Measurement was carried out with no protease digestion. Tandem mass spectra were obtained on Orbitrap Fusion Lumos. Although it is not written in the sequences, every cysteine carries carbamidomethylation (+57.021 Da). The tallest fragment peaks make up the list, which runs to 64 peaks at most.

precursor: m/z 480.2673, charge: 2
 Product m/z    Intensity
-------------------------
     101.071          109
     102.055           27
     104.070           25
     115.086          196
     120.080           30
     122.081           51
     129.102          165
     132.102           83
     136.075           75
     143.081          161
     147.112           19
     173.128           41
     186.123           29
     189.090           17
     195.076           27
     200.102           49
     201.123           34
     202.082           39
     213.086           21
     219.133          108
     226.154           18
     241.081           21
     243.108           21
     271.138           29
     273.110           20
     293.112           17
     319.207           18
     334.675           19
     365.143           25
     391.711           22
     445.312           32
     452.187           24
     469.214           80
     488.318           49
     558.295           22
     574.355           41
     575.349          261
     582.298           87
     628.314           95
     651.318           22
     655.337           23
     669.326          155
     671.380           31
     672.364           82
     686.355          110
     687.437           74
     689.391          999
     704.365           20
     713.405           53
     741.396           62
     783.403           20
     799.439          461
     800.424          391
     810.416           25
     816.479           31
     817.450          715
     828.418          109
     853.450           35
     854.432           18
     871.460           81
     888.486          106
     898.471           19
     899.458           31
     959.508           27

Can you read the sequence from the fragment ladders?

The precursor appears at m/z 480.2673 with charge 2+; its neutral mass is 958.520 Da.

Start at 19.018 (water plus a proton) and follow the y series from the C-terminus:
y1 132.102: +113.084 = L/I
y2 219.133: +87.031 = S
y4 488.318: +269.185 = a gap, perhaps L/I + R
y5 575.349: +87.031 = S
y6 689.391: +114.042 = N
y7 817.450: +128.059 = Q
y8 888.486: +71.036 = A
Remainder from the last y ion to MH+: 71.04 = A

For the b series, read from the N-terminus and start from a proton (1.007):
b2 143.081: +142.074 = maybe A + A
b3 271.138: +128.057 = Q
b 628.314: +357.176 = unidentified residues
b 741.396: +113.082 = L/I
Spacing between the final b ion and MH+ minus water: 200.12 = a gap, perhaps L/I + S, or T + V

Joining the ladders at b 628.314 and y 488.318: 156.10 = R

AAQNSRLSL, calculated mass 958.520 Da, is the peptide that was matched. The mass differences alone cannot distinguish L from I.

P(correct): 0.99
Peak annotations:
101.071  imm Q
115.086  a2
132.102  y1
143.081  b2
200.102  AQ internal
201.123  y2-H2O
202.082  NS internal
219.133  y2
243.108  QN internal
271.138  b3
488.318  y4
575.349  y5
628.314  b6
671.380  y6-H2O
672.364  y6-NH3
689.391  y6
713.405  a7
741.396  b7
799.439  y7-H2O
800.424  y7-NH3
810.416  b8-H2O
817.450  y7
871.460  y8-NH3
888.486  y8